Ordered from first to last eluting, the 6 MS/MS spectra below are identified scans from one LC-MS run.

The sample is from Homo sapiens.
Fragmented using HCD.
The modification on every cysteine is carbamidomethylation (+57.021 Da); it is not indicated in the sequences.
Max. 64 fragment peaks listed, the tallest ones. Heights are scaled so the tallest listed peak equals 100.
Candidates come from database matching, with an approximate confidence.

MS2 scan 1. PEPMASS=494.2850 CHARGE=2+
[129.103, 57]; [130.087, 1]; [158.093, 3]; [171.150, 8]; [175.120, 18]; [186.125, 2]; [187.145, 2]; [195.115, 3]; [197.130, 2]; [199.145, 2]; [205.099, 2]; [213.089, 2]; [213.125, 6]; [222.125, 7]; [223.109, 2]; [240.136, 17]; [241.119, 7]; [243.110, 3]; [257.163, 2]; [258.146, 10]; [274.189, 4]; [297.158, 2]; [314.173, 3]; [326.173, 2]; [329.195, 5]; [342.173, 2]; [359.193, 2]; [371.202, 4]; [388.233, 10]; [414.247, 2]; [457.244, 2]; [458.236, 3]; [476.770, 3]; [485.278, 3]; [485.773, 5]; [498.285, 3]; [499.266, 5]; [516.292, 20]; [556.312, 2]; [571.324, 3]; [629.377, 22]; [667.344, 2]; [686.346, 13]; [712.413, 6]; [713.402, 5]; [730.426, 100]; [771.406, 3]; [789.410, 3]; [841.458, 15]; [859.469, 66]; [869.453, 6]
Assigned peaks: 175.12 [y_1+] | 274.19 [y_2+] | 388.23 [y_3+] | 516.29 [y_4+] | 629.38 [y_5+] | 730.43 [y_6+] | 859.47 [y_7+] | 258.15 [b_2+] | 359.19 [b_3+] | 158.09 [y_1-NH3+] | 257.16 [y_2-NH3+] | 371.20 [y_3-NH3+] | 498.29 [y_4-H2O+] | 499.27 [y_4-NH3+] | 712.41 [y_6-H2O+] | 713.40 [y_6-NH3+] | 841.46 [y_7-H2O+] | 240.14 [b_2-H2O+] | 241.12 [b_2-NH3+] | 485.28 [prec-H2O++] | 485.77 [prec-NH3++] | 243.11 [QN internal] | 457.24 [TLQN internal]
Putative peptide: KETLQNVR
Probability: 99%
Also possible: none in contention
Elemental formula: C41H74N14O14; Precursor error: +4.6 ppm; Bond coverage: 7 of 7; Protein's organism: Homo sapiens

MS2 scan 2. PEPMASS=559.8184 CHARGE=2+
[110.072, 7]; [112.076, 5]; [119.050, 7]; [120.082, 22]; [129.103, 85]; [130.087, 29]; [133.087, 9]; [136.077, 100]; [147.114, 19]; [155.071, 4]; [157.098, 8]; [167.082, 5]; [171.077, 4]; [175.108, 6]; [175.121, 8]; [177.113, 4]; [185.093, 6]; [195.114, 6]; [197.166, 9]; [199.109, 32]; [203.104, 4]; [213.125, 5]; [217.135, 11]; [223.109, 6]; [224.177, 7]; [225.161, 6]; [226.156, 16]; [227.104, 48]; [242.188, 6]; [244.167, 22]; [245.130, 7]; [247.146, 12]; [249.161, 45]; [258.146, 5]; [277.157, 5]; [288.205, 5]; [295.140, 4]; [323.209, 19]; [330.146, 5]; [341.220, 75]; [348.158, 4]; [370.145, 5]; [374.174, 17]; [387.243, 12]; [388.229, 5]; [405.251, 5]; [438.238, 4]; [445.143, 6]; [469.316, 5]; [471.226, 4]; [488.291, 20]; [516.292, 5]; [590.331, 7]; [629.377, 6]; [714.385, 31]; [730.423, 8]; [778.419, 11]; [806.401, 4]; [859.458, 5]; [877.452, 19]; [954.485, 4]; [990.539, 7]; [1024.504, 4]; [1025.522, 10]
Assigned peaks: 147.11 [y_1+] | 244.17 [y_2+] | 341.22 [y_3+] | 488.29 [y_4+] | 714.39 [y_6+] | 877.45 [y_7+] | 990.54 [y_8+] | 242.19 [b_2+] | 405.25 [b_3+] | 778.42 [b_6+] | 438.24 [b_7++] | 129.10 [y_1-H2O+] | 130.09 [y_1-NH3+] | 226.16 [y_2-H2O+] | 323.21 [y_3-H2O+] | 224.18 [b_2-H2O+] | 225.16 [b_2-NH3+] | 387.24 [b_3-H2O+] | 388.23 [b_3-NH3+] | 195.11 [PP internal] | 199.11 [PE-CO internal] | 217.14 [FP-CO internal] | 227.10 [PE internal] | 245.13 [FP internal] | 249.16 [LY-CO internal] | 277.16 [LY internal] | 374.17 [PEF internal] | 471.23 [PEFP internal] | 120.08 [imm. F] | 136.08 [imm. Y]
Putative peptide: KLYPEFPPK
Probability: 99%
Also possible: none in contention
Elemental formula: C56H83N11O13; Precursor error: +4.5 ppm; Bond coverage: 7 of 8; Protein's organism: Homo sapiens

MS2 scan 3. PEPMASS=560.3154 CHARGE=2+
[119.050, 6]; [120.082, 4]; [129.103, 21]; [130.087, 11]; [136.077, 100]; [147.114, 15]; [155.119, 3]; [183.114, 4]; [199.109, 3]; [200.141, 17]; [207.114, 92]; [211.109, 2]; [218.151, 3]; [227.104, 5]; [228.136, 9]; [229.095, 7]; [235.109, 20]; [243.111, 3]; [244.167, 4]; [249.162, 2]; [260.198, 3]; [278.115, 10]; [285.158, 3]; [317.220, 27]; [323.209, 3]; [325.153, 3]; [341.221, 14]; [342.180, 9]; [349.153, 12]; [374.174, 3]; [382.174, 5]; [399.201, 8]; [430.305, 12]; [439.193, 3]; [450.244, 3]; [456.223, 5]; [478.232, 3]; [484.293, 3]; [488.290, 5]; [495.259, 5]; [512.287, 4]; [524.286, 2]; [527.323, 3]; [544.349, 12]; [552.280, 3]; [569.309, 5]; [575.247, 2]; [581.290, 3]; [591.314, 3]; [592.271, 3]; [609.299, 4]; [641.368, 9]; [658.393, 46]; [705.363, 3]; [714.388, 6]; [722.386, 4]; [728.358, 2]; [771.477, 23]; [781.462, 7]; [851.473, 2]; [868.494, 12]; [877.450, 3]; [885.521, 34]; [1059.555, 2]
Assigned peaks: 147.11 [y_1+] | 260.20 [y_2+] | 317.22 [y_3+] | 430.31 [y_4+] | 544.35 [y_5+] | 658.39 [y_6+] | 771.48 [y_7+] | 885.52 [y_8+] | 235.11 [b_2+] | 349.15 [b_3+] | 129.10 [y_1-H2O+] | 130.09 [y_1-NH3+] | 527.32 [y_5-NH3+] | 641.37 [y_6-NH3+] | 868.49 [y_8-NH3+] | 207.11 [a_2+] | 200.14 [NI-CO internal] | 228.14 [NI internal] | 229.10 [NN internal] | 278.12 [YN internal] | 285.16 [NIG internal] | 342.18 [NIN internal] | 399.20 [NNIG internal] | 456.22 [NINN internal] | 136.08 [imm. Y]
Putative peptide: AYNINNIGIK
Probability: 99%
Also possible: none in contention
Elemental formula: C50H82N14O15; Precursor error: +7.0 ppm; Bond coverage: 8 of 9; Protein's organism: Homo sapiens

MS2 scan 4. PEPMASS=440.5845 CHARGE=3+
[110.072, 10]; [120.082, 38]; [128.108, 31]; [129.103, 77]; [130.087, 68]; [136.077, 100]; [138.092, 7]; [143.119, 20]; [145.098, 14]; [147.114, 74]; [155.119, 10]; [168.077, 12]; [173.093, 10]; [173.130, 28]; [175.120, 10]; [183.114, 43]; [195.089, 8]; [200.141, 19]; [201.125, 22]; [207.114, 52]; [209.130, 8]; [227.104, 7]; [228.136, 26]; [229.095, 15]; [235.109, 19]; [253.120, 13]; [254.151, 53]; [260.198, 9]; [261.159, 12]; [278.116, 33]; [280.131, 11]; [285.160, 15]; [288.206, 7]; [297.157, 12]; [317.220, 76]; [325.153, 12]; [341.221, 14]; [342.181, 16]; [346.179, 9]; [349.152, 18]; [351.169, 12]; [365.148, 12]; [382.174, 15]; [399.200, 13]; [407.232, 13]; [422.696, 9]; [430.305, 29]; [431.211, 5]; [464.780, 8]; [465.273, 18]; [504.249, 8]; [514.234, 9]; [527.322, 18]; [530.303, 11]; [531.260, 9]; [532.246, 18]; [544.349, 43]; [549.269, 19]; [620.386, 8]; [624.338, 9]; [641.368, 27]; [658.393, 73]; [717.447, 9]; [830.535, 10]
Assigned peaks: 147.11 [y_1+] | 260.20 [y_2+] | 317.22 [y_3+] | 430.31 [y_4+] | 544.35 [y_5+] | 658.39 [y_6+] | 201.13 [b_2+] | 549.27 [b_5+] | 129.10 [y_1-H2O+] | 130.09 [y_1-NH3+] | 527.32 [y_5-NH3+] | 641.37 [y_6-NH3+] | 183.11 [b_2-H2O+] | 254.15 [b_3-H2O+] | 531.26 [b_5-H2O+] | 532.25 [b_5-NH3+] | 173.13 [a_2+] | 145.10 [TA-CO internal] | 173.09 [TA internal] | 200.14 [NI-CO internal] | 207.11 [AY-CO internal] | 228.14 [NI internal] | 229.10 [NN internal] | 235.11 [AY internal] | 278.12 [YN internal] | 285.16 [NIG internal] | 342.18 [NIN internal] | 349.15 [AYN internal] | 399.20 [NNIG internal] | 136.08 [imm. Y]
Putative peptide: VTAYNINNIGIK
Probability: 99%
Also possible: none in contention
Elemental formula: C59H98N16O18; Precursor error: +5.4 ppm; Bond coverage: 8 of 11; Protein's organism: Homo sapiens

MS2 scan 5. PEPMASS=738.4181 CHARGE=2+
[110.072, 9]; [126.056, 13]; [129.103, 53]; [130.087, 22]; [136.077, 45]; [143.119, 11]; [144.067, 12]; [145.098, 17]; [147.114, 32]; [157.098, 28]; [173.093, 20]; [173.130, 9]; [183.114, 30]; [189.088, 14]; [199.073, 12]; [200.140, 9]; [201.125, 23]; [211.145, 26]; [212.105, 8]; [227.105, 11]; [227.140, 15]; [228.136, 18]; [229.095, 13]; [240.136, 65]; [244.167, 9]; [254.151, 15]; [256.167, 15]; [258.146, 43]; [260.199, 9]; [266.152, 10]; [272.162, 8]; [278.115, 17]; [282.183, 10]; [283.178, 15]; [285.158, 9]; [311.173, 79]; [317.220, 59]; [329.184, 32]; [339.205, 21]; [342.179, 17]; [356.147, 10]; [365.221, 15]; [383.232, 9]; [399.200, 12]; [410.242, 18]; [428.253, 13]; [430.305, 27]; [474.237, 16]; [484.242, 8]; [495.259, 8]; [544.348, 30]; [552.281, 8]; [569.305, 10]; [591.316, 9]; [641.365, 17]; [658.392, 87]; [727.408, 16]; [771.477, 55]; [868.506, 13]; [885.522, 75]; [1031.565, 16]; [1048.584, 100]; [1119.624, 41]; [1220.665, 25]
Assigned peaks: 147.11 [y_1+] | 260.20 [y_2+] | 317.22 [y_3+] | 430.31 [y_4+] | 544.35 [y_5+] | 658.39 [y_6+] | 771.48 [y_7+] | 885.52 [y_8+] | 1048.58 [y_9+] | 1119.62 [y_10+] | 1220.67 [y_11+] | 157.10 [b_2+] | 256.17 [b_3+] | 428.25 [b_5+] | 591.32 [b_6+] | 130.09 [y_1-NH3+] | 641.37 [y_6-NH3+] | 1031.57 [y_9-NH3+] | 339.21 [b_4-H2O+] | 410.24 [b_5-H2O+] | 129.10 [a_2+] | 145.10 [TA-CO internal] | 173.09 [TA internal] | 173.13 [VT-CO internal] | 183.11 [VT-H2O internal] | 200.14 [NI-CO internal] | 201.13 [VT internal] | 228.14 [NI internal] | 229.10 [NN internal] | 240.14 [GVT-H2O internal] | 254.15 [VTA-H2O internal] | 258.15 [GVT internal] | 272.16 [VTA internal] | 278.12 [YN internal] | 285.16 [NIG internal] | 329.18 [GVTA internal] | 342.18 [NIN internal] | 399.20 [NNIG internal] | 136.08 [imm. Y]
Putative peptide: VGVTAYNINNIGIK
Probability: 99%
Also possible: none in contention
Elemental formula: C66H110N18O20; Precursor error: +4.9 ppm; Bond coverage: 12 of 13; Protein's organism: Homo sapiens

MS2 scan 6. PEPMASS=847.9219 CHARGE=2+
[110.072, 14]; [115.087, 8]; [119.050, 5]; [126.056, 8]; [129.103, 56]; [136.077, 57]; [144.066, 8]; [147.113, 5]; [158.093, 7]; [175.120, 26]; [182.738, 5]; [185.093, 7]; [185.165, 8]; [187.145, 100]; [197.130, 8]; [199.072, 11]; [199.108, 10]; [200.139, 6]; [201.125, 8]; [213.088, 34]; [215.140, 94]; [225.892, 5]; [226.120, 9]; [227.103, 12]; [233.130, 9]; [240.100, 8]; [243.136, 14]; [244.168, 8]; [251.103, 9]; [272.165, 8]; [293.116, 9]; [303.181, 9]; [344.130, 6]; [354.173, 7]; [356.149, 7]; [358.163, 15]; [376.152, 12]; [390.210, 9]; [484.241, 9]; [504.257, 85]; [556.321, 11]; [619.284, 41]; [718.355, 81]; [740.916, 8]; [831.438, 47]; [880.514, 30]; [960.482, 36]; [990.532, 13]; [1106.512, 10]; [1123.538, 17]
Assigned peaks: 175.12 [y_1+] | 303.18 [y_2+] | 390.21 [y_3+] | 504.26 [y_4+] | 619.28 [y_5+] | 718.36 [y_6+] | 831.44 [y_7+] | 960.48 [y_8+] | 1123.54 [y_9+] | 215.14 [b_2+] | 158.09 [y_1-NH3+] | 1106.51 [y_9-NH3+] | 197.13 [b_2-H2O+] | 187.15 [a_2+] | 243.14 [LE internal] | 293.12 [YQ[+0.9840] internal] | 358.16 [LED internal] | 136.08 [imm. Y]
Putative peptide: TLLEDYQ[+0.9840]IVDNSQR
Probability: 99%
Also possible: none in contention
Elemental formula: C72H115N19O28; Precursor error: +7.9 ppm; Bond coverage: 10 of 13; Protein's organism: Homo sapiens